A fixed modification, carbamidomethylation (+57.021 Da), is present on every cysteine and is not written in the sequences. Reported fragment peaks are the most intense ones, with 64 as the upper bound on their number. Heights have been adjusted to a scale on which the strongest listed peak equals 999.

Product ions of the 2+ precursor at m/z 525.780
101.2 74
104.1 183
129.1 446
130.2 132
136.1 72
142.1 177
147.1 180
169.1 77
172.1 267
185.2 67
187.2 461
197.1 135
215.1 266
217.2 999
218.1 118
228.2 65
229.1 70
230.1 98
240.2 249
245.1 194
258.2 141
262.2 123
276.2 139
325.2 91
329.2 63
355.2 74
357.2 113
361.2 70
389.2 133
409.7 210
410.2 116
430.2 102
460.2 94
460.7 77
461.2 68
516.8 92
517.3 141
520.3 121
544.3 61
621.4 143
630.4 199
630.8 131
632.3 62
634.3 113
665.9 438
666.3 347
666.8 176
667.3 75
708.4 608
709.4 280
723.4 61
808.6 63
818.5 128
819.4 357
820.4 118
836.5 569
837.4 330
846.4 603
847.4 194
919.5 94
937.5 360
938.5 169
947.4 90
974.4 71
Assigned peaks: immonium M 104.1, y_1-18 129.1, y_1 147.1, a_2 187.2, b_2-18 197.1, b_2 215.1, y_2-18 258.2, y_2 276.2, b_3-18 325.2, y_3 389.2, b_4 430.2, prec-18^2+ 516.8, y_4 520.3, y_5 621.4, a_6 634.3, y_6 708.4, y_6 13C 709.4, y_7-18 818.5, y_7-17 819.4, y_7-17 13C 820.4, y_7 836.5, y_7 13C 837.4, y_8-18 919.5, y_8 937.5, y_8 13C 938.5
Ranked matches:
#1 LTQSTMLEK (prob. 99%)
Mods: none
Chemical formula: C44H79N11O16S
Calculated mass: 1049.5427 Da
Explained intensity: 47%
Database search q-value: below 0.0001
Protein: Probable thymidylate kinase (tmk, A9A2S6)
Position in protein: 14-22
Organism: Nitrosopumilus maritimus
Observed mass: 1049.545 Da
Residues the ladder does not order: none

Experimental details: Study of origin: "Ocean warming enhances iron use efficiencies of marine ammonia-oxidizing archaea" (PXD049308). Sample: Nitrosopumilus maritimus SCM1. Sample conditions: strain: SCM1; material: whole cells; medium: trace metal clean medium with 1 mM ammonia. Enzyme used for proteolysis: trypsin. Instrument used: Orbitrap Fusion. Fragment m/z values are accurate only to about 0.5.